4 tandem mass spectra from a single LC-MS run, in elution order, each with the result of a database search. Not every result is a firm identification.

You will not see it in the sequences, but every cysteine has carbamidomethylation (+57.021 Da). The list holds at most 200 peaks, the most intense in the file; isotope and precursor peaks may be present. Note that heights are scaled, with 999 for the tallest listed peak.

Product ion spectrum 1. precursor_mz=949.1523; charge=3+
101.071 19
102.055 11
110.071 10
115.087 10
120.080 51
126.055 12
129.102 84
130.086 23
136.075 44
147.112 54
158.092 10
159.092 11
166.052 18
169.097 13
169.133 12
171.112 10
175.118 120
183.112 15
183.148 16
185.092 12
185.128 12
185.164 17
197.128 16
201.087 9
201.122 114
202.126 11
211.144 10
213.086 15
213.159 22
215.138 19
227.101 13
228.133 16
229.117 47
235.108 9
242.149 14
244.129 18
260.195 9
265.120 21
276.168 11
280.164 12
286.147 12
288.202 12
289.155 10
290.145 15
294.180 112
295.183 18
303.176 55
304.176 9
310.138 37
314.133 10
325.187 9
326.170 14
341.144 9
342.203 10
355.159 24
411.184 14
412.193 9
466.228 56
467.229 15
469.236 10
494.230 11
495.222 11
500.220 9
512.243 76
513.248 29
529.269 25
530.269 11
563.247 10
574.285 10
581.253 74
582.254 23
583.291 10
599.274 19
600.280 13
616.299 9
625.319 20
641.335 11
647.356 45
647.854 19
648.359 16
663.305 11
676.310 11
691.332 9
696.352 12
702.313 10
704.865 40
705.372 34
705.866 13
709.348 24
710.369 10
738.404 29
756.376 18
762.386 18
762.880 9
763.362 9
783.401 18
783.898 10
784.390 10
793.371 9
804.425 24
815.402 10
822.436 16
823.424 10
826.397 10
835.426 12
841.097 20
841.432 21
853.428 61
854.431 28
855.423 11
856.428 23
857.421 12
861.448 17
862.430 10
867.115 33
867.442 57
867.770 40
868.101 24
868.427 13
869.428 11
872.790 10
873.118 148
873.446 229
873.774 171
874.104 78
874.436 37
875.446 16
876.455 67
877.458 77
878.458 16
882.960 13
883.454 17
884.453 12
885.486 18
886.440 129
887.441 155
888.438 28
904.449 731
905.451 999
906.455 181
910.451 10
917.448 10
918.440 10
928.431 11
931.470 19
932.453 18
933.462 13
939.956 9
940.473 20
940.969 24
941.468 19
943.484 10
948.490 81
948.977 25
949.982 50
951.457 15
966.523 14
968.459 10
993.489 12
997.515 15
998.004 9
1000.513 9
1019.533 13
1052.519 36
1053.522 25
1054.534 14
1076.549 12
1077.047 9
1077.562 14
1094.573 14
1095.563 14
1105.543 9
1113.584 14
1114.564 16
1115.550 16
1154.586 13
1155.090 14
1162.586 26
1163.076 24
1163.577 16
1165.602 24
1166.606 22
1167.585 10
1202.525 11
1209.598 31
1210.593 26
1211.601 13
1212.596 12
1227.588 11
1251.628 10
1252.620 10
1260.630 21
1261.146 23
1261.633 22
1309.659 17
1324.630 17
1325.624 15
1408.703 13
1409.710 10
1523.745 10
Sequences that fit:
  DLPPDTTLLDLQN(deam)N(deam)KITEIKDGDFK [0.80]
  DLPPDTTLLDLQ(deam)NN(deam)KITEIKDGDFK [0.20]
The peaks do not settle the modification site.
What each peak is (best match):
201.122  a(2)
294.180  y(2)
129.102  y(1)-H2O
581.253  y(5)
853.428  b(8)
466.228  y(4)
147.112  y(1)
120.080  imm F
229.117  b(2)
647.356  y(11)++
704.865  y(12)++
310.138  internal PPD
1052.519  y(9)
705.372  y(12)++ M+1
854.431  b(8) M+1
1053.522  y(9) M+1
709.348  y(6)
1165.602  y(10)
804.425  y(7)-H2O
940.969  y(16)++ M+1
130.086  y(1)-NH3
582.254  y(5) M+1
1166.606  y(10) M+1
1260.630  y(22)++
940.473  y(16)++
625.319  internal PPDTTL
101.071  imm Q
931.470  y(16)-H2O++
941.468  y(16)++ M+2
647.854  y(11)++ M+1
762.386  y(13)++
295.183  y(2) M+1
883.454  y(15)++ M+1
822.436  y(7)
648.359  y(11)++ M+2
467.229  y(4) M+1
411.184  internal PPDT
1095.563  y(19)-NH3++
966.523  b(9)
1054.534  y(9) M+2
326.170  b(3)
1155.090  y(20)++ M+1
882.960  y(15)++
1408.703  y(12)
1154.586  y(20)++
835.426  b(8)-H2O
696.352  y(12)-NH3++
276.168  y(2)-H2O
202.126  a(2) M+1
102.055  imm E
342.203  internal LLD
1523.745  y(13)
314.133  internal PDT
943.484  p-NH3+++
1409.710  y(12) M+1
563.247  y(5)-H2O
826.397  y(14)++
1251.628  y(22)-H2O++
691.332  y(6)-H2O

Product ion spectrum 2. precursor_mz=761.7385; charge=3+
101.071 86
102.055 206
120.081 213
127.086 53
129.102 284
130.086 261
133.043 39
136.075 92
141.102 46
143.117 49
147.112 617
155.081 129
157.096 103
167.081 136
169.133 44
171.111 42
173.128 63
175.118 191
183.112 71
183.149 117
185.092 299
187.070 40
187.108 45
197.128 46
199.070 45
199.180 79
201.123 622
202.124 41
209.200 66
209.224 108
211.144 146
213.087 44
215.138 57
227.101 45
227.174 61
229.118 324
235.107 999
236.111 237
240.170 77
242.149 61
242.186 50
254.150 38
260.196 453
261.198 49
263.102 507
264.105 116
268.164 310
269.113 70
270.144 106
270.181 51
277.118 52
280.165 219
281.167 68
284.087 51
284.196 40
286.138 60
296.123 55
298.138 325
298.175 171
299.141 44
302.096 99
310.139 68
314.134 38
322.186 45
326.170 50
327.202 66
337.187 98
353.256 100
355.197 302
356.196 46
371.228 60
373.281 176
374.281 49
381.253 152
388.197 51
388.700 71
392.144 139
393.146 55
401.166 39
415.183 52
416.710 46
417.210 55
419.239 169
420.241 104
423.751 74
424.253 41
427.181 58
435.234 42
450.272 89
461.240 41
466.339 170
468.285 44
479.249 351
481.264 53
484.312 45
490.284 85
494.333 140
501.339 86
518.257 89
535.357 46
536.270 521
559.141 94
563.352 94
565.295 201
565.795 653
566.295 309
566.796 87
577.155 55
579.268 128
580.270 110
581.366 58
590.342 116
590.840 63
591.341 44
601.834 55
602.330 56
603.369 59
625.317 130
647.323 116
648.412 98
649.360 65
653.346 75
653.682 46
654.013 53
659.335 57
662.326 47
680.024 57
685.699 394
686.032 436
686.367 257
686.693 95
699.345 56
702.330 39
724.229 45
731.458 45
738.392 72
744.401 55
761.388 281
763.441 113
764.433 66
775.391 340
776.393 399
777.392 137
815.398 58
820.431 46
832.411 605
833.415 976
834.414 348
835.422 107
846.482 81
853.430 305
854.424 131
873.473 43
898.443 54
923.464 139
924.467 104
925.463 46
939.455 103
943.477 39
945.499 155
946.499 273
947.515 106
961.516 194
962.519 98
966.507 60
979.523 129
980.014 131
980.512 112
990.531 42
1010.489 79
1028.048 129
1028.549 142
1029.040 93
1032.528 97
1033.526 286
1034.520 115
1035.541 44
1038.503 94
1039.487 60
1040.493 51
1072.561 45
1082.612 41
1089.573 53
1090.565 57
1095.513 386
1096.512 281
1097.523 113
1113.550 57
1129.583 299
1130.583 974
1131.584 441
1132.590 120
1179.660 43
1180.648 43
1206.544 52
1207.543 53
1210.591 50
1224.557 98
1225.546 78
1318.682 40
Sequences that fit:
  DLPPDTTLLDLQN(deam)N(deam)KITEIK [0.98]
What each peak is:
201.123  a(2)
147.112  y(1)
832.411  b(15)-NH3++
260.196  y(2)
686.032  y(18)+++ M+1
685.699  y(18)+++
229.118  b(2)
853.430  b(8)
129.102  y(1)-H2O
130.086  y(1)-NH3
686.367  y(18)+++ M+2
102.055  imm E
961.516  y(8)
298.175  a(3)
1028.549  y(18)++ M+1
625.317  internal PPDTTL
1028.048  y(18)++
979.523  y(17)++
939.455  b(17)-NH3++
962.519  y(8) M+1
101.071  imm Q
490.284  y(4)
846.482  y(7)
653.346  y(17)+++
423.751  y(7)++
310.139  internal PPD
966.507  b(9)
371.228  y(3)-H2O
603.369  y(5)
601.834  y(10)++
296.123  internal PDT-H2O
654.013  y(17)+++ M+2
1089.573  y(9)
481.264  y(8)++
415.183  internal PDTT
326.170  b(3)
242.186  y(2)-H2O
261.198  y(2) M+1
653.682  y(17)+++ M+1
731.458  y(6)
1072.561  y(9)-NH3
873.473  y(15)++
202.124  a(2) M+1
424.253  y(7)++ M+1
314.134  internal PDT

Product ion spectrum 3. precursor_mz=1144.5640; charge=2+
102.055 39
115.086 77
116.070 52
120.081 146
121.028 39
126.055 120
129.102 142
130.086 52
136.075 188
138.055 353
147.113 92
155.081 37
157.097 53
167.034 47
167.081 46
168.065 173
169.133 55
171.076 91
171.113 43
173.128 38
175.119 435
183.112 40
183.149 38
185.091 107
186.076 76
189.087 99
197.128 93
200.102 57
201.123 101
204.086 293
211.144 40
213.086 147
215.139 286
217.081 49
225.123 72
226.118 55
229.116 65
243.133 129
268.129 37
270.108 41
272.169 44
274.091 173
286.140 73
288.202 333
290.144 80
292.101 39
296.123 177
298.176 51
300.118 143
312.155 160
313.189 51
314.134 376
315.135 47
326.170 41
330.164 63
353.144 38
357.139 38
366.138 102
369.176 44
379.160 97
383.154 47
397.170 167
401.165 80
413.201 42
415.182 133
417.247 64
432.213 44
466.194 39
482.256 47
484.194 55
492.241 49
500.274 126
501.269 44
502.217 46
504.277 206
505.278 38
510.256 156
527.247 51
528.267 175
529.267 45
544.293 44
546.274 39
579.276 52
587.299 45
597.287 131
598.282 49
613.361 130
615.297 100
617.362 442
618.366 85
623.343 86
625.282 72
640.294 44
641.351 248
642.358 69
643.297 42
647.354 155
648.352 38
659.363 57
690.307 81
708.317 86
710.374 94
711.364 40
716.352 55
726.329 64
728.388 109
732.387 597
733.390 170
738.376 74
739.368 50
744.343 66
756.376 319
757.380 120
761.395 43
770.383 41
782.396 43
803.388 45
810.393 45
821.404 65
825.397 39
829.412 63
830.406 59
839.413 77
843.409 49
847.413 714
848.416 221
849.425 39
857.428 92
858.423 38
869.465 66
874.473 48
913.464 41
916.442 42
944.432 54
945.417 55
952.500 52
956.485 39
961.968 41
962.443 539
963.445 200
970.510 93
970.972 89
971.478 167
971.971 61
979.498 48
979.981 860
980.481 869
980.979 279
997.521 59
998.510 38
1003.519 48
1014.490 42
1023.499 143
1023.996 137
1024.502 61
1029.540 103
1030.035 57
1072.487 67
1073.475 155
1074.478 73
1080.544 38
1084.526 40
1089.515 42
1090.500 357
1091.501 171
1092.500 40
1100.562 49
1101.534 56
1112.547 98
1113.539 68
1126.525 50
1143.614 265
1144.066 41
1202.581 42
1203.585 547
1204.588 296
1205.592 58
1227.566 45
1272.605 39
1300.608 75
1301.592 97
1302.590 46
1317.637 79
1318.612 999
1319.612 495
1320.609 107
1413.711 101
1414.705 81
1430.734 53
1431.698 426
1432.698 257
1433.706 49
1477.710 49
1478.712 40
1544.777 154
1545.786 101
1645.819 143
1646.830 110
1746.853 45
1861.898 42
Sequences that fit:
  EISPDTTLLDLQN(deam)N(deam)DISELR [0.98]
What each peak is:
1318.612  y(11)
980.481  y(17)++ M+1
979.981  y(17)++
847.413  y(7)
732.387  y(6)
1203.585  y(10)
962.443  y(8)
1319.612  y(11) M+1
617.362  y(5)
175.119  y(1)
1431.698  y(12)
314.134  internal PDT
1090.500  y(9)
288.202  y(2)
1204.588  y(10) M+1
215.139  a(2)
980.979  y(17)++ M+2
1432.698  y(12) M+1
641.351  internal PDTTLL
848.416  y(7) M+1
504.277  y(4)
963.445  y(8) M+1
296.123  internal PDT-H2O
528.267  internal PDTTL
1091.501  y(9) M+1
733.390  y(6) M+1
971.478  y(17)-NH3++
312.155  b(3)-H2O
1073.475  y(9)-NH3
1544.777  y(13)
213.086  internal PD
1023.499  y(18)++
1645.819  y(14)
300.118  internal SPD
1023.996  y(18)++ M+1
415.182  internal PDTT
243.133  b(2)
1646.830  y(14) M+1
1320.609  y(11) M+2
185.091  internal SP
201.123  internal IS
1545.786  y(13) M+1
615.297  a(6)
189.087  internal DT-CO
1301.592  y(11)-NH3
970.510  b(9)
857.428  b(8)
970.972  y(17)-H2O++
618.366  y(5) M+1
401.165  internal SPDT
839.413  b(8)-H2O
1300.608  y(11)-H2O
1074.478  y(9)-NH3 M+1
225.123  b(2)-H2O
625.282  b(6)-H2O
642.358  internal PDTTLL M+1
1072.487  y(9)-H2O
744.343  b(7)
229.116  internal LD
726.329  b(7)-H2O
417.247  y(3)
330.164  b(3)
829.412  y(7)-H2O
1024.502  y(18)++ M+2
971.971  y(17)-NH3++ M+1
1205.592  y(10) M+2
945.417  y(8)-NH3
716.352  y(12)++
944.432  y(8)-H2O
157.097  internal SP-CO
952.500  b(9)-H2O
298.176  internal ISP
1433.706  y(12) M+2
217.081  internal DT
315.135  internal PDT M+1
1302.590  y(11)-NH3 M+1
167.081  internal SP-H2O
529.267  internal PDTTL M+1
1861.898  y(16)
413.201  internal ISPD
1014.490  y(18)-H2O++
643.297  b(6)
183.112  internal IS-H2O
1092.500  y(9) M+2
849.425  y(7) M+2
102.055  a(1)
858.423  b(8) M+1
505.278  y(4) M+1
173.128  internal IS-CO

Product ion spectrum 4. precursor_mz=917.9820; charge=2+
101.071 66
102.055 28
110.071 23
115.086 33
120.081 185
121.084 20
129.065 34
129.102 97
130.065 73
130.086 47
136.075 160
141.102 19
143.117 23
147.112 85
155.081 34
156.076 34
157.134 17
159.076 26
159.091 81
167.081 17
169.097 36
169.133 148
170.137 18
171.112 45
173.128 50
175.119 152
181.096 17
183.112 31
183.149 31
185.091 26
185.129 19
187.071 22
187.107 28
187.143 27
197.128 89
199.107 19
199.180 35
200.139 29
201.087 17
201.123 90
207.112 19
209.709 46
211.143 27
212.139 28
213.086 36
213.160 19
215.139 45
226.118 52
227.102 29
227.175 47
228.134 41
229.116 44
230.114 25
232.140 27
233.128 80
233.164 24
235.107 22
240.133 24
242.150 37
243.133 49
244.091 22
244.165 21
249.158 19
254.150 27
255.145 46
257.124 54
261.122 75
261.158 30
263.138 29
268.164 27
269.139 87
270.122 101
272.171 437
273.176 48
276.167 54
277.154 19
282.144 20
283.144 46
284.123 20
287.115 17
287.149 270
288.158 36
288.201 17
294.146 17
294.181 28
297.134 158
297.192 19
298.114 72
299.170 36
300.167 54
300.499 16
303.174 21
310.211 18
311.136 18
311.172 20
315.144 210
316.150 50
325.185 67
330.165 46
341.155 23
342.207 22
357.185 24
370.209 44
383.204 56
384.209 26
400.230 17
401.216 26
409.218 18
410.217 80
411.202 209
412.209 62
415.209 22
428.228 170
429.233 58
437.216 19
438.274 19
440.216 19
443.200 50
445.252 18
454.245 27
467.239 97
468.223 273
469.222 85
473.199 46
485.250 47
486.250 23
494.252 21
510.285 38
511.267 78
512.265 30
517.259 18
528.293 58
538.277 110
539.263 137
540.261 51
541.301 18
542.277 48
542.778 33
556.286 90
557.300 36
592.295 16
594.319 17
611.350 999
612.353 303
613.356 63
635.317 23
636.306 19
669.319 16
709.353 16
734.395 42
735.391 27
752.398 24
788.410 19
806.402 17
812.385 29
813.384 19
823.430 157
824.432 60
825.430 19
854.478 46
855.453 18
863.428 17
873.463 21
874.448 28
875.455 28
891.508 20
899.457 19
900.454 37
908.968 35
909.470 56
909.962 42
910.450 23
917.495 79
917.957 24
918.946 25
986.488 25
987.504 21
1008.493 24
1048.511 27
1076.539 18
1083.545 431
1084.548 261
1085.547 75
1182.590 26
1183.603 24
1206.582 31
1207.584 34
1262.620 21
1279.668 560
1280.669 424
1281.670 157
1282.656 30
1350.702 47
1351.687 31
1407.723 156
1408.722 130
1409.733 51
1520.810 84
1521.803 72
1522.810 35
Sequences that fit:
  QWLGAPVPYPDPLEPR [0.99]
What each peak is:
611.350  y(5)
1279.668  y(11)
272.171  y(2)
1083.545  y(9)
1280.669  y(11) M+1
612.353  y(5) M+1
468.223  b(4)-NH3
287.149  a(2)
1084.548  y(9) M+1
315.144  b(2)
411.202  b(3)-NH3
428.228  b(3)
136.075  imm Y
297.134  b(2)-H2O
823.430  y(7)
1281.670  y(11) M+2
1407.723  y(13)
175.119  y(1)
169.133  internal PV-CO
539.263  b(5)-NH3
1408.722  y(13) M+1
538.277  b(5)-H2O
467.239  b(4)-H2O
556.286  b(5)
197.128  internal PV
469.222  b(4)-NH3 M+1
1520.810  y(14)
159.091  imm W
410.217  b(3)-H2O
233.128  internal PY-CO
261.122  internal PY
1085.547  y(9) M+2
1521.803  y(14) M+1
325.185  internal GAPV
101.071  a(1)
613.356  y(5) M+2
412.209  b(3)-NH3 M+1
824.432  y(7) M+1
528.293  a(5)
429.233  b(3) M+1
383.204  y(3)-H2O
909.470  p-NH3++
226.118  internal GAP
1409.733  y(13) M+2
316.150  b(2) M+1
243.133  internal LE
273.176  y(2) M+1
542.277  y(9)++
1350.702  y(12)
485.250  b(4)
473.199  internal PYPD
255.145  y(2)-NH3
171.112  internal LG
215.139  internal LE-CO
734.395  b(7)-H2O
242.150  internal LGA
213.086  internal PD
169.097  internal AP
1522.810  y(14) M+2
908.968  p-H2O++
129.065  internal GA
1207.584  b(11)-NH3
542.778  y(9)++ M+1
1206.582  b(11)-H2O
183.149  internal PL-CO
227.102  internal EP
294.181  internal PVP
102.055  imm E
211.143  internal PL
268.164  internal APV
401.216  y(3)
185.091  internal PD-CO
384.209  y(3)-H2O M+1
986.488  y(8)
486.250  b(4) M+1
143.117  internal LG-CO
141.102  internal AP-CO
825.430  y(7) M+2
199.107  internal EP-CO
170.137  internal PV-CO M+1
594.319  y(5)-NH3
400.230  a(3)
806.402  y(7)-NH3
709.353  y(6)-NH3
669.319  internal PVPYPD

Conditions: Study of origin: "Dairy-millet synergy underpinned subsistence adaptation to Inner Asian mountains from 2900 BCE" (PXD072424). The sample derives from Homo sapiens. Conditions of this sample: material: dental calculus; extract: EDTA demineralization, FASP tryptic digest. For digestion, trypsin was used. MS instrument: Q Exactive HF.